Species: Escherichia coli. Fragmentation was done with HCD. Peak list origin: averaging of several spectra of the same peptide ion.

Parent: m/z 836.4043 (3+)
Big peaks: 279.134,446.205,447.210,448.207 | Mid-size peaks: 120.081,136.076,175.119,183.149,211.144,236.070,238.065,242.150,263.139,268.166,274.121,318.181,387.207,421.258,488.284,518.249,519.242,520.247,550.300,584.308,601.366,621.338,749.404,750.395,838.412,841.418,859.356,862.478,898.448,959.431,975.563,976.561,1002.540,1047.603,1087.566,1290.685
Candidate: HFMN[Deamidated]ASGGGVTASGGEAILQAEFVR [good, 90%]
Modified residues: deamidation on N4 | Chemical formula: C108H167N31O36S | Calculated monoisotopic mass: 2506.1911 Da | Matched intensity: 20% | Backbone bonds with an ion: 7 of 24 | Residues whose order the peaks leave open: H1-A17, F23-V24
Peak assignments: y(1) at 175.12; y(3) at 421.26; y(4) at 550.30; y(5) at 621.34; y(6) at 749.40; y(7) at 862.48; y(8) at 975.56; y(8)++ at 488.28; imm(F) at 120.08; y(6) 13C at 750.40; y(8) 13C at 976.56